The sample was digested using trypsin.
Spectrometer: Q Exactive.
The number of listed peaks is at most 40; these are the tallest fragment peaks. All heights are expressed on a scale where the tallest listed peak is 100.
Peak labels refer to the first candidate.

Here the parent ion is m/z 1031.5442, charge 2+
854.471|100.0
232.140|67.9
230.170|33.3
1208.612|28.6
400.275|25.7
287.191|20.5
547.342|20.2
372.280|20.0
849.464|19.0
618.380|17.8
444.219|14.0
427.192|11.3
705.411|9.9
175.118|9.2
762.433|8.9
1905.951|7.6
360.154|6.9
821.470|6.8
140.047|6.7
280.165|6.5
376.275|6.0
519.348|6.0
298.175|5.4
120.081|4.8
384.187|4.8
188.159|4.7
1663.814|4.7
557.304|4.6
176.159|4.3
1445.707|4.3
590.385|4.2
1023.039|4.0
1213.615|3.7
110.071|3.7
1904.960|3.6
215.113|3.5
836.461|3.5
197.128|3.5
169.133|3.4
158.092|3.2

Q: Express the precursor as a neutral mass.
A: 2061.074 Da = 2 × (m/z − 1.00728).

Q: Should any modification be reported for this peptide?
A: The answer is yes: a TMT 6/10/11-plex tag on the N-terminus.

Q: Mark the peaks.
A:
175.118  y1
232.140  y2
444.219  y4
557.304  y5
854.471  y8
1213.615  y11
287.191  b1
400.275  b2
547.342  b3
618.380  b4
705.411  b5
762.433  b6
849.464  b7
1208.612  b10
158.092  y1-NH3
215.113  y2-NH3
427.192  y4-NH3
836.461  y8-H2O
372.280  a2
519.348  a3
590.385  a4
821.470  a7
169.133  internal PV-CO
197.128  internal PV
280.165  internal PVT-H2O
298.175  internal PVT
360.154  internal PFD
120.081  immonium F
230.170  tag ion

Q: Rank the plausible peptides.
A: [+229.1629]-GIFASGSPFDPVTLPDGR 99%